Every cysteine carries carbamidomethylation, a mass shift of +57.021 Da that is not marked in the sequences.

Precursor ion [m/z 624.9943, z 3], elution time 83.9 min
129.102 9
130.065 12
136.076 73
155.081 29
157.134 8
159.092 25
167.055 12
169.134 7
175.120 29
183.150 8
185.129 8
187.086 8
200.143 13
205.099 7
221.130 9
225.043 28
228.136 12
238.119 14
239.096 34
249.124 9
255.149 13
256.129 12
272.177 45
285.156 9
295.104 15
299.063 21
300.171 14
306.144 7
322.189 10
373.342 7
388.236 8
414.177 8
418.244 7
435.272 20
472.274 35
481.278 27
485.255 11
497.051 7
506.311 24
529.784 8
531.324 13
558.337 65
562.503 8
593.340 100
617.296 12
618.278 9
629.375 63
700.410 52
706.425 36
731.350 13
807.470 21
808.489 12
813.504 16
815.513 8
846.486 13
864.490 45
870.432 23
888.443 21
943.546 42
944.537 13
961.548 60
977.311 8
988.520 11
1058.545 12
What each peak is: [(175.12, "y1"), (322.19, "y2"), (435.27, "y3"), (506.31, "y4"), (593.34, "y5"), (706.43, "y6"), (807.47, "y7"), (864.49, "y8"), (961.55, "y9"), (481.28, "y9^2"), (300.17, "b2"), (418.24, "y3-NH3"), (846.49, "y8-H2O"), (943.55, "y9-H2O"), (472.27, "y9-H2O^2"), (731.35, "b7-H2O"), (272.18, "a2"), (155.08, "int PG"), (157.13, "int AL-CO"), (185.13, "int AL"), (205.10, "int FG"), (221.13, "int TF-CO"), (238.12, "int PGT-H2O"), (249.12, "int TF"), (256.13, "int PGT"), (306.14, "int TFG"), (136.08, "immonium Y"), (159.09, "immonium W")]
Sequences that fit:
1) WITFGGSYPGTLSALFR: 0.99
Modified residues: none
Formula: C90H129N21O23
Calculated monoisotopic mass: 1871.9570 Da
Mass error: +2.2 ppm
Backbone bonds with an ion: 10 of 16
Order not fixed by the main ion series: W1-I2, T3-Y8
Likely interfering peptide: IPSFGIDGTVALAAGLNVR/3 at m/z 624.35, with y5 558.34, y6 629.38, y7 700.41, b9 888.44

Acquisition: The enzyme used for digestion was trypsin. Fragmentation method: HCD.